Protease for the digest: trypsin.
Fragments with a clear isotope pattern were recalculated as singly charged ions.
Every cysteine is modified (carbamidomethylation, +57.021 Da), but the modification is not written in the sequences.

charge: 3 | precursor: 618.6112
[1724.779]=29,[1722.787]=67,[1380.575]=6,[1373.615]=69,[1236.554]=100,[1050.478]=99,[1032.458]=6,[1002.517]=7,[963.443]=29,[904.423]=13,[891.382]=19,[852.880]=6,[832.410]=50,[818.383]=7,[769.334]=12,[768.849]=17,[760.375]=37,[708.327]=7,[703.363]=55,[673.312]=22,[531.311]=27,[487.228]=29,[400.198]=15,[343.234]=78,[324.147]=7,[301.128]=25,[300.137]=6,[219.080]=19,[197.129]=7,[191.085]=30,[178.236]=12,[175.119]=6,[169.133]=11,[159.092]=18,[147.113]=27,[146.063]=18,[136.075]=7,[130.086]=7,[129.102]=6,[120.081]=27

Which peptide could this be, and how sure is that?
MSVYHWSMEGDSTPVK [0.99]

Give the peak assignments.
1236.554 = y11; 1050.478 = y10; 343.234 = y3; 1373.615 = y12; 1722.787 = y15; 703.363 = y7; 832.410 = y8; 191.085 = a2; 487.228 = SVYH internal; 963.443 = y9; 147.113 = y1; 531.311 = y5; 301.128 = YH internal; 891.382 = b7; 219.080 = b2; 159.092 = Imm-W; 768.849 = y13^2+; 400.198 = VYH internal; 169.133 = PV-28 internal; 197.129 = PV internal; 324.147 = HW internal; 136.075 = Imm-Y; 818.383 = y14^2+; 130.086 = y1-17; 852.880 = y15-18^2+; 129.102 = y1-18; 1032.458 = y10-18; 300.137 = b3-18

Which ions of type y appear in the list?
y1, y3, y5, y7, y8, y9, y10, y11, y12, y13, y14 and y15.

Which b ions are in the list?
b2 and b7.

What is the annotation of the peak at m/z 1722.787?
The peak at m/z 1722.787 is y15: the last 15 residues (SVYHWSMEGDSTPVK), charge 1+.